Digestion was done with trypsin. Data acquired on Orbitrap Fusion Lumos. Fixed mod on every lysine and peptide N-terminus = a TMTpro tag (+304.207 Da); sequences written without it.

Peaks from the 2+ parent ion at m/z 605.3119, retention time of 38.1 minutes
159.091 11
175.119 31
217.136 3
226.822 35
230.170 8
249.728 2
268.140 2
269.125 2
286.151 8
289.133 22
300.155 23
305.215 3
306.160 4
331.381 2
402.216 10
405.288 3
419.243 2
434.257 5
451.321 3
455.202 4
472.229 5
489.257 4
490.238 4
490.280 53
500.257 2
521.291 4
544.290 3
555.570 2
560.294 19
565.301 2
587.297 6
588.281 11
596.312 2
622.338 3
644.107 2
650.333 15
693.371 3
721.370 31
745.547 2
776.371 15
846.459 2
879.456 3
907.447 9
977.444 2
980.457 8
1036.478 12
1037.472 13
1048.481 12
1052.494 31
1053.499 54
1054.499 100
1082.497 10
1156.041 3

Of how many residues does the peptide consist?
7 amino acid residues.

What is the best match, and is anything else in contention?
  ESEAWQR [99%]

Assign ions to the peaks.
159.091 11 Imm-W
175.119 31 y1
217.136 3 ?
226.822 35 ?
230.170 8 ?
249.728 2 ?
268.140 2 ?
269.125 2 ?
286.151 8 y2-NH3
289.133 22 ?
300.155 23 ?
305.215 3 intact tag
306.160 4 ?
331.381 2 ?
402.216 10 ?
405.288 3 ?
419.243 2 ?
434.257 5 b1
451.321 3 ?
455.202 4 ?
472.229 5 y3-NH3
489.257 4 y3
490.238 4 ?
490.280 53 ?
500.257 2 ?
521.291 4 b2
544.290 3 ?
555.570 2 ?
560.294 19 y4
565.301 2 ?
587.297 6 ?
588.281 11 ?
596.312 2 precursor-H2O^2+
622.338 3 a3
644.107 2 ?
650.333 15 b3
693.371 3 a4
721.370 31 b4
745.547 2 ?
776.371 15 y6
846.459 2 ?
879.456 3 a5
907.447 9 b5
977.444 2 ?
980.457 8 ?
1036.478 12 ?
1037.472 13 ?
1048.481 12 ?
1052.494 31 ?
1053.499 54 ?
1054.499 100 ?
1082.497 10 ?
1156.041 3 ?

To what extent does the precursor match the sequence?
m/z (calc) = 605.3128; error = -1.5 ppm.

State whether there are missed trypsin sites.
None.